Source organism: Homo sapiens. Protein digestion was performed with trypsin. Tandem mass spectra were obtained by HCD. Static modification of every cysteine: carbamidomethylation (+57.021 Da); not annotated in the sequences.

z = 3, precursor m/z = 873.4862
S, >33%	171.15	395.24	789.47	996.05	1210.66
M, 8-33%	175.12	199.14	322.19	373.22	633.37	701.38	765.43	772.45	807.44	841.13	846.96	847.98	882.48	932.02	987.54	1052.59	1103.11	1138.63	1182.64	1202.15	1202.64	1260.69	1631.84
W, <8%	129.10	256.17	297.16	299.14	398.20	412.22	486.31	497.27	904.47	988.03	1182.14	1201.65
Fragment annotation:
mz,ion
175.12,y1 +R
373.22,y3 +PT
486.31,y4 +I
789.47,y6 +FR
395.24,y6++
701.38,y12++
765.43,y13++ +K
846.96,y14++ +Y
882.48,y15++ +A
932.02,y16++ +V
996.05,y17++ +Q
1052.59,y18++ +L
1103.11,y19++ +T
1138.63,y20++ +A
1182.14,y21++ +S
1210.66,y22++ +G
807.44,y22+++
199.14,b2 +VV
256.17,b3 +G
772.45,y6-NH3
987.54,y17-NH3++
1201.65,y22-H2O++
1202.15,y22-NH3++
497.27,b6-H2O
171.15,a2
1182.64,y21++ iso1
Peptide call: VVGSATLQVAYKLGNNVDFRIPTR (confidence 0.99)
Mass error: +1.0 ppm
Backbone bonds with an ion: 15 of 23
Protein: Collagen alpha-1(IX) chain (COL9A1, P20849)
Location: 77-100
Species: Homo sapiens